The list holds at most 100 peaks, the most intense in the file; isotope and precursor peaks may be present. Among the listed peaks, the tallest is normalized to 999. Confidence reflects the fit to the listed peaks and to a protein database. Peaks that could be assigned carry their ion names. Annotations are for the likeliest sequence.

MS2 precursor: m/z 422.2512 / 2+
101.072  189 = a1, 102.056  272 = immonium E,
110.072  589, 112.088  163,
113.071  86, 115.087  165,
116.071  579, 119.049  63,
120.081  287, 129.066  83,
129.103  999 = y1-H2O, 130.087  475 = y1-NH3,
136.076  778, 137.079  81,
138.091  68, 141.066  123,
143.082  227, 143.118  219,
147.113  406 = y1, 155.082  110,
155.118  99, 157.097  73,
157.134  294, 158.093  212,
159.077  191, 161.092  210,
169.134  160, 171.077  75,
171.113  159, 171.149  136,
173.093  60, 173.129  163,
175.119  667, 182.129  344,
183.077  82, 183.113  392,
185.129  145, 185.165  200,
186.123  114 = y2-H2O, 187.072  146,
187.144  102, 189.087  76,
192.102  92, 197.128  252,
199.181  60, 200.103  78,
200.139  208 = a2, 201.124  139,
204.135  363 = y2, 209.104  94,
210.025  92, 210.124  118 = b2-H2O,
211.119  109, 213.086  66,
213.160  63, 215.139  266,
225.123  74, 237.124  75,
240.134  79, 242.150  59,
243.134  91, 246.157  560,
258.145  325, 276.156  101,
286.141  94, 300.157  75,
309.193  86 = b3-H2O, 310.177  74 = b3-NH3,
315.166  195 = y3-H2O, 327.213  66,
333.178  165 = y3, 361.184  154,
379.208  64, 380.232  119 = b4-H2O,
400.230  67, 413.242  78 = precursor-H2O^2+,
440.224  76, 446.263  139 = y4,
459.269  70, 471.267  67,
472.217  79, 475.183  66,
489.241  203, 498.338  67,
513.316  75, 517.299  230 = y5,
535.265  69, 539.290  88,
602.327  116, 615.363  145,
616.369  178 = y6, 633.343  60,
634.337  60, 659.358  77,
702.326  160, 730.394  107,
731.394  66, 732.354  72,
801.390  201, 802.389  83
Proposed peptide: QVVALEGK
Posterior probability: 99%
Backbone bonds with an ion: 6 of 7; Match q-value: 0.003; Protein match: Leucine--tRNA ligase (leuS, Q7WH33); Measured neutral mass: 842.488 Da; Order not shown by the fragments: Q1-V2

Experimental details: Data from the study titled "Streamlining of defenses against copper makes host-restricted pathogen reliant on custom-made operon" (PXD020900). The sample was obtained from Bordetella bronchiseptica. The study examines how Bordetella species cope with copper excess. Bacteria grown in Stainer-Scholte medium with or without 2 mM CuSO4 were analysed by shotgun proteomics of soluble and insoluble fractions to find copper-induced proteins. Experimental condition: material: cells; medium: Stainer-Scholte medium. Peptides were generated by digestion with trypsin. The instrument in this experiment was Q Exactive.